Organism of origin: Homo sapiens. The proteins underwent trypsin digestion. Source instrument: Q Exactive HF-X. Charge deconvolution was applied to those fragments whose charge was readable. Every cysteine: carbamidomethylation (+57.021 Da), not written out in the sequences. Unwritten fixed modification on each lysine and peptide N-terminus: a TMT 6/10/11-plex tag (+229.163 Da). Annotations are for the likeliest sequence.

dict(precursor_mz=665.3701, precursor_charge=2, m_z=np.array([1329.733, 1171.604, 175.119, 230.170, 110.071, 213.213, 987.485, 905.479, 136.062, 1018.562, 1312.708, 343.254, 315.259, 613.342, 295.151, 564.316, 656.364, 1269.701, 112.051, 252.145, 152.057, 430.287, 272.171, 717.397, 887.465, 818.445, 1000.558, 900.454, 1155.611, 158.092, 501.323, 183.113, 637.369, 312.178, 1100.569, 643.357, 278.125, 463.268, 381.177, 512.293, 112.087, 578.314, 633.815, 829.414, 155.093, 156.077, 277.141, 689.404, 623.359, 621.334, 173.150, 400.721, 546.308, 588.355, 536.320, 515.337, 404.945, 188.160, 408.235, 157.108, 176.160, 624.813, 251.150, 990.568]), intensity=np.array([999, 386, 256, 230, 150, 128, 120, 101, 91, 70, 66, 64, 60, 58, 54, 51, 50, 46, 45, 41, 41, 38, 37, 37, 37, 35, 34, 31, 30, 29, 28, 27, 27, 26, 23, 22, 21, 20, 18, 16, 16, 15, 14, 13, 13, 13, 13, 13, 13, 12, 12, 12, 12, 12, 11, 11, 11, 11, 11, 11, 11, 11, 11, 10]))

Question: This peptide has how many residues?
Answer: It contains 10 residues.

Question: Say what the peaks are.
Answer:
y1 +R: 175.119
y2 +H: 312.178
y4 +SL: 512.293
y5 +T: 613.342
y7 +SE: 829.414
y8 +A: 900.454
y9 +S: 987.485
b1 +L: 343.254
b2 +S: 430.287
b3 +A: 501.323
b4 +S: 588.355
b5 +E: 717.397
b6 +T: 818.445
b7 +S: 905.479
b8 +L: 1018.562
b9 +H: 1155.611
b9^2: 578.314
y1-18: 157.108
y1-17: 158.092
y2-17: 295.151
y3-17: 408.235
b7-18: 887.465
b8-18: 1000.558
a1: 315.259
a5: 689.404
a8: 990.568
parent-18^2: 656.364
parent: 1329.733
immonium H: 110.071
immonium R-17: 112.087
cleaved tag: 230.170

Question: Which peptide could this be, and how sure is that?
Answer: LSASETSLHR, probability 99%

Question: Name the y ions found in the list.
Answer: y1, y2, y4, y5, y7, y8 and y9.

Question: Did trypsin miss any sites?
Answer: Missed sites: 0.